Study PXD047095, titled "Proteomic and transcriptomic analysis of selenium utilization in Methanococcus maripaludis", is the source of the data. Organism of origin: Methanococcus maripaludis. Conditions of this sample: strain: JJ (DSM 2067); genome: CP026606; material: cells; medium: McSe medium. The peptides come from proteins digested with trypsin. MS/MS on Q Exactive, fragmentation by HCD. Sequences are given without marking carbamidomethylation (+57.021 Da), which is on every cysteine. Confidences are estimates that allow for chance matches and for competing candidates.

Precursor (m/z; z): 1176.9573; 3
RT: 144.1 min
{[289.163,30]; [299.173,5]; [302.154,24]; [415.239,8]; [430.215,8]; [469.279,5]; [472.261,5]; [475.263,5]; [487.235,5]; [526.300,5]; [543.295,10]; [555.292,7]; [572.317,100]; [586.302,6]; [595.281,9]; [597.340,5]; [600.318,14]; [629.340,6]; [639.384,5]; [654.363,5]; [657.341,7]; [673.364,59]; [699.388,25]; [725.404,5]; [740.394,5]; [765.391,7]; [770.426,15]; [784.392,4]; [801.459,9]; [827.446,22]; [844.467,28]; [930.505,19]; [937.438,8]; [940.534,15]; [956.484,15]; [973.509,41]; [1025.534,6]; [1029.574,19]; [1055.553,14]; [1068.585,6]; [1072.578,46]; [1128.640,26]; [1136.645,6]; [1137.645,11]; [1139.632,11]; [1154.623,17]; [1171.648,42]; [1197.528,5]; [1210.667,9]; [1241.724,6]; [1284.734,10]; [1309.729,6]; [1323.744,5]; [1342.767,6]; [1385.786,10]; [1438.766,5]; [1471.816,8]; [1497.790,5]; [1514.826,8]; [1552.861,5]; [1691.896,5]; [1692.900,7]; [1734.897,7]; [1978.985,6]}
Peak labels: y3 at 289.163, y5 at 475.263, y6 at 572.317, y7 at 673.364, y8 at 844.467, y9 at 973.509, y10 at 1072.578, y11 at 1171.648, y12 at 1284.734, y13 at 1385.786, y14 at 1514.826, y16 at 1734.897, b3 at 302.154, b4 at 415.239, b5 at 472.261, b6 at 543.295, b7 at 600.318, b8 at 699.388, b9 at 770.426, b10 at 827.446, b11 at 940.534, b12 at 1068.585, b13 at 1139.632, b14 at 1210.667, b15 at 1323.744, b16 at 1438.766, y6-17 at 555.292, y9-17 at 956.484, y10-17 at 1055.553, y11-17 at 1154.623, y14-17 at 1497.790, GIQ internal at 299.173
Top hit: AMVIGAGVAGIQAALDLGDAGYETIVVEK(carb)TPSVGGR (90%)
Modified residues: carbamylation on K29 | Molecular formula: C153H254N42O51S | Precursor error: +5.9 ppm | Share of listed intensity explained: 72% | Cleavages seen: 26 of 35 | Precursor neutral mass: 3527.850 Da | Order taken from the database: A1-V3, L17-A20, G21-Y22, S32-V33, G34-R36